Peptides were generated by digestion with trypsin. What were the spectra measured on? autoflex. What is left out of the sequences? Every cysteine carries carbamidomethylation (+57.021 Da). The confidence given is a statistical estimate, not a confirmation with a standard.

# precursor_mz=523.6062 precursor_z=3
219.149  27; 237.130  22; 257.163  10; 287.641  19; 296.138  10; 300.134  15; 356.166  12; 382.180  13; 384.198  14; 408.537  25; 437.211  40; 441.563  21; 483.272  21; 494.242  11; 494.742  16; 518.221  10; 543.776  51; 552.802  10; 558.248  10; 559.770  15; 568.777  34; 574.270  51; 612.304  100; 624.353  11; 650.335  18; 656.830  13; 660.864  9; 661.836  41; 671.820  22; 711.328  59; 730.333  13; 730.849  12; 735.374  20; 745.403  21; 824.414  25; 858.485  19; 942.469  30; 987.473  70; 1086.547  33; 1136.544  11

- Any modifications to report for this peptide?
  No reportable modification.

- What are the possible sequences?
  VFVHVYIHHFDR
Reliability: almost certain
Competing matches: none in contention

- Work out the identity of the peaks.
  a(2)	219.149
y(4)(2+)	287.641
y(5)(2+)	356.166
y(9)(3+)	408.537
y(3)	437.211
y(10)(3+)	441.563
b(4)	483.272
y(7)(2+)	494.242
y(8)(2+)	543.776
y(4)	574.270
y(9)(2+)	612.304
y(10)(2+)	661.836
y(5)	711.328
y(11)(2+)	735.374
b(6)	745.403
y(6)	824.414
b(7)	858.485
y(7)	987.473
y(8)	1086.547